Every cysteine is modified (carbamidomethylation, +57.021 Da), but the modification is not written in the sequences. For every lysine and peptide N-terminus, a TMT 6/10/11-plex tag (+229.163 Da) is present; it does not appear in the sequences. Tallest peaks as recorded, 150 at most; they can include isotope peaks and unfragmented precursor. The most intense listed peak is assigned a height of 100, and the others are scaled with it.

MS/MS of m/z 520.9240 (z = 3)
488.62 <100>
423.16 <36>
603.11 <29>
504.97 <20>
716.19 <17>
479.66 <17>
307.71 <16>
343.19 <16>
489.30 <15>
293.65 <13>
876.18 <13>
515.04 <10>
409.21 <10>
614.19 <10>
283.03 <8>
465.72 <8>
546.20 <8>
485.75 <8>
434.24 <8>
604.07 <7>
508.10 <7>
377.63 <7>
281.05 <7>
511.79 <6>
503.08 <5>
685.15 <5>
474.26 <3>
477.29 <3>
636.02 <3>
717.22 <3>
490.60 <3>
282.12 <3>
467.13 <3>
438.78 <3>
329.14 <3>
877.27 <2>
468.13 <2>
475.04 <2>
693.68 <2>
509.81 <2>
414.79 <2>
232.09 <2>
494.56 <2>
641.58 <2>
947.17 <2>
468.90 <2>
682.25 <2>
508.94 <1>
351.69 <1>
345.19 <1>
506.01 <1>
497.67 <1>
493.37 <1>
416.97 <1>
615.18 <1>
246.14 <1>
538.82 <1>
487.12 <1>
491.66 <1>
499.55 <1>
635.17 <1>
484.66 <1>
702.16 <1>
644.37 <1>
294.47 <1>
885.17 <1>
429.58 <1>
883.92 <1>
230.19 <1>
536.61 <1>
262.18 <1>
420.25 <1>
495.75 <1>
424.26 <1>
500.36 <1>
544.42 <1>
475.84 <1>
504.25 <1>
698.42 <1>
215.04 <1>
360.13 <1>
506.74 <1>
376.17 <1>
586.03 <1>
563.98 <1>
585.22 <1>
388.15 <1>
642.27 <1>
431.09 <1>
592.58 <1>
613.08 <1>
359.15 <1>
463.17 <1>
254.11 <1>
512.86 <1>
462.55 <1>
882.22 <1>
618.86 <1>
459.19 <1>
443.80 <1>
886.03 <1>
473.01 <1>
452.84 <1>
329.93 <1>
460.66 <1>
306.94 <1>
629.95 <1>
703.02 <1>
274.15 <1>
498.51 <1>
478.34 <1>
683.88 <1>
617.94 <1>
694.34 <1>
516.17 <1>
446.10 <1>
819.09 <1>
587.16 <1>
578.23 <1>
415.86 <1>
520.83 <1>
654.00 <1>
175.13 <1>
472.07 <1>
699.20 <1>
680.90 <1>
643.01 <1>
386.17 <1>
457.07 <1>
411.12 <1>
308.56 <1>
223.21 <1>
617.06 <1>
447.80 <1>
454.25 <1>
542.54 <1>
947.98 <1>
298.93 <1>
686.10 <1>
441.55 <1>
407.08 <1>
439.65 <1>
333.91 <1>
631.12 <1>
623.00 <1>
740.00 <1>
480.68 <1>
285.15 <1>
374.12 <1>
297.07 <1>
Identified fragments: 489.30 y4 | 546.20 y5 | 603.11 y6 | 716.19 y7 | 876.18 y8 | 438.78 y8++ | 474.26 y9++ | 477.29 b2 | 614.19 b3 | 307.71 b3++ | 685.15 b4 | 343.19 b4++ | 423.16 b5++ | 479.66 b6++ | 508.10 b7++ | 693.68 b11++ | 293.65 y6-NH3++ or y6-H2O++ | 465.72 y9-NH3++ or y9-H2O++ | 515.04 precursor-H2O+++ | 478.34 b2 M+1 | 604.07 y6 M+1 | 615.18 b3 M+1 | 686.10 b4 M+1 | 717.22 y7 M+1 | 877.27 y8 M+1
Suggested sequence: SCHACIGGTNVR
Est. probability: 0.99
Mods: only the fixed ones
Precursor mass error: +0.1 ppm
Explained intensity: 46%
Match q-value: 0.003
Source protein: Eukaryotic initiation factor 4A-I (Eif4a1, P60843)
Position in protein: 130-141
Protein's organism: Mus musculus
Measured neutral mass: 1559.750 Da
Peptide ends: one end was not made by the enzyme
Order not shown by the fragments: S1-C2, T9-V11

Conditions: The sample was taken from Mus musculus. Digestion enzyme: trypsin. The data were collected using CID fragmentation. MS2 resolution: low (0.5 m/z tolerance).